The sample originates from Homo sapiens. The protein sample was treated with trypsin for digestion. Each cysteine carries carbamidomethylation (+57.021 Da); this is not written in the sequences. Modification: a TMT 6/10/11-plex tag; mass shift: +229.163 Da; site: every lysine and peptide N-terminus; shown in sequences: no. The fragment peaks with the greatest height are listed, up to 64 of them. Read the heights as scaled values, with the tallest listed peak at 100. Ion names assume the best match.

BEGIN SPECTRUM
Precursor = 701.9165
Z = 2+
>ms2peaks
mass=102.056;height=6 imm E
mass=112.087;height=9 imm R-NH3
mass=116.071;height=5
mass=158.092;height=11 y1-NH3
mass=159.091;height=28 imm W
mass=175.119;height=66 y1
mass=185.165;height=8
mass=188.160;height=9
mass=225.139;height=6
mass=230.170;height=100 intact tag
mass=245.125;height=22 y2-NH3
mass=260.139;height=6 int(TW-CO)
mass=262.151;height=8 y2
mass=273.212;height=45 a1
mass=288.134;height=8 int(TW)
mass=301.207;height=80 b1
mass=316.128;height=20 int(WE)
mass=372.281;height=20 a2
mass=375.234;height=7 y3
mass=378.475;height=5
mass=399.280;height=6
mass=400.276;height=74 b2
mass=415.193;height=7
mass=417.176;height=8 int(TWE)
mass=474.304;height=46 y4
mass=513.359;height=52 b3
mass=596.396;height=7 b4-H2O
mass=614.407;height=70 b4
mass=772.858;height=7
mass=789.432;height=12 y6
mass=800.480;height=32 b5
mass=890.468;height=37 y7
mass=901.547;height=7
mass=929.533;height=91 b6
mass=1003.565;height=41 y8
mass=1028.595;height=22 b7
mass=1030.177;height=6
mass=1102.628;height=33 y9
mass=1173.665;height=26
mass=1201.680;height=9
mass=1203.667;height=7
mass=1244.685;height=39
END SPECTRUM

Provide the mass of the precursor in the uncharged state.
Applying (m/z − 1.00728) × 2 yields 1401.818 Da.

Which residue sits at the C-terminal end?
Arginine, written R.

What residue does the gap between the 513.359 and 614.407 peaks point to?
The distance between the peaks is 101.048, which fits the residue mass of threonine (T), 101.048.

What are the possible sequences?
AVITWEVLSR (0.99)